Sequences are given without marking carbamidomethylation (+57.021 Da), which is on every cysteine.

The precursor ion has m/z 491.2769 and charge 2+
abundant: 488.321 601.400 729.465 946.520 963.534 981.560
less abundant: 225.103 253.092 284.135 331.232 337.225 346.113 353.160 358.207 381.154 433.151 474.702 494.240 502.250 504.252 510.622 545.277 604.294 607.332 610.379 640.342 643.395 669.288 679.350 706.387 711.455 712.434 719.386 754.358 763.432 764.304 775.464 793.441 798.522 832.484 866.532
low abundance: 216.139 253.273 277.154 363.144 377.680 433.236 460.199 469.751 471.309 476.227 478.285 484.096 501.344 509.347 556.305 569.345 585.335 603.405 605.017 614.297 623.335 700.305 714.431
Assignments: 253.09 b2 | 353.16 a3 | 358.21 y3-NH3 | 363.14 b3-H2O | 381.15 b3 | 476.23 b4-H2O | 488.32 y4 | 494.24 b4 | 601.40 y5 | 607.33 b5 | 706.39 b6 | 711.46 y6-H2O | 712.43 y6-NH3 | 729.47 y6 | 866.53 y7
Top hit: N(+0.98)HQLIVTR
Certainty: confident, 99%
Chemical formula: C42H72N14O13
Calculated monoisotopic mass: 980.5403 Da
Error: -1.1 ppm
Share of listed intensity explained: 41%
Bonds covered: 6 of 7
Protein: Inter-alpha-trypsin inhibitor heavy chain H3 (ITIH3, Q06033)
Position in protein: 841-848
Precursor neutral mass: 980.539 Da

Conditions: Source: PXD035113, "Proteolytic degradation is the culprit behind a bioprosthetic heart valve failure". The sample was prepared from Homo sapiens. The protease used was trypsin. MS used: maXis.